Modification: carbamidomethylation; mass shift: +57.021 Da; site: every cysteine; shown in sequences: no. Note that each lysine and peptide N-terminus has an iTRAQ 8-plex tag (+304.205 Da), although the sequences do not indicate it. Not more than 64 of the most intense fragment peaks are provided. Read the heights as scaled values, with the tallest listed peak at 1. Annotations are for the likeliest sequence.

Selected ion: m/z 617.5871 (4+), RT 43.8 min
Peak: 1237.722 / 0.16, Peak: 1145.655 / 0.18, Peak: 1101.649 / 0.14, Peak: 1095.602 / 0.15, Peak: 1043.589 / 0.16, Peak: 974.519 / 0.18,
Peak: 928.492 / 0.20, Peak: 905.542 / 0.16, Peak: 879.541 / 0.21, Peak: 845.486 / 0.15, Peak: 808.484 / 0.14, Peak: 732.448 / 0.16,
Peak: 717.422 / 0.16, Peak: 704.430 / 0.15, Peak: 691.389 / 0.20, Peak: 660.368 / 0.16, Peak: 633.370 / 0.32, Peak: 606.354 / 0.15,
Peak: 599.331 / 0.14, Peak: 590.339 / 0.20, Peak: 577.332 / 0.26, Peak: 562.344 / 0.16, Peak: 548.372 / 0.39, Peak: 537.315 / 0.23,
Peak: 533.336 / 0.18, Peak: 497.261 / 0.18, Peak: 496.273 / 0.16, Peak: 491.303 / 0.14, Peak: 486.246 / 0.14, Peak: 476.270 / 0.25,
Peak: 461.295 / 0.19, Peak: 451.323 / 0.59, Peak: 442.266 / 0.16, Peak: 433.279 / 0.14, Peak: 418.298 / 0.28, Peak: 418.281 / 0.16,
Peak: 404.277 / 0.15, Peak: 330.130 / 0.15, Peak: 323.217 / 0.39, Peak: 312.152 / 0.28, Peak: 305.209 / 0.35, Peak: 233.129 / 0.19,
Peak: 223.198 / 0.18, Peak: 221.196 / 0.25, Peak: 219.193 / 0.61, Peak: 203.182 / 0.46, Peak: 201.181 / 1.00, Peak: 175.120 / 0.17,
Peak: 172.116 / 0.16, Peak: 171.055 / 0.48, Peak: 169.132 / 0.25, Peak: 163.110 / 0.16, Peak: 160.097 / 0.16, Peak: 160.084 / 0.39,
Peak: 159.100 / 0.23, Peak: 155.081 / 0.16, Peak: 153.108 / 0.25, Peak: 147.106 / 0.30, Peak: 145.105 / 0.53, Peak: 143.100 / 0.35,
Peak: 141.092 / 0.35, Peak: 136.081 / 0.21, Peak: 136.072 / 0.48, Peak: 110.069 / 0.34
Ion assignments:
451.323	y1 +K
537.315	y6(2+)
476.270	b2 +GN
717.422	b4 +QL
845.486	b5 +Q
974.519	b6 +E
562.344	y2-17
110.069	imm. H
Possible peptides:
1. GNQLQEFAAMLM(+15.99)PHQK (prob. 0.75)
2. GNQLQEFAAM(+15.99)LMPHQK (prob. 0.15)
Same sequence; the site is what is uncertain.
Protein match: COP9 signalosome complex subunit 4 (Cops4, O88544)
Location: 275-290
Protein's organism: Mus musculus

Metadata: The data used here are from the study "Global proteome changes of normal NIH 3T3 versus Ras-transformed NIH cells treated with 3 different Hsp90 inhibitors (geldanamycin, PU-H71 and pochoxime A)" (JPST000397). Biological source: Mus musculus. Sample details: material: cultured fibroblast cells; time: 24 h treatment; medium: DMEM with 10% fetal bovine serum; mixed in run: normal NIH-3T3 and Ras-transformed NIH-3T3 cells treated with vehicle (DMSO), geldanamycin, PU-H71 or pochoxime A. Proteins were digested with trypsin. For these measurements the instrument was TripleTOF 5600.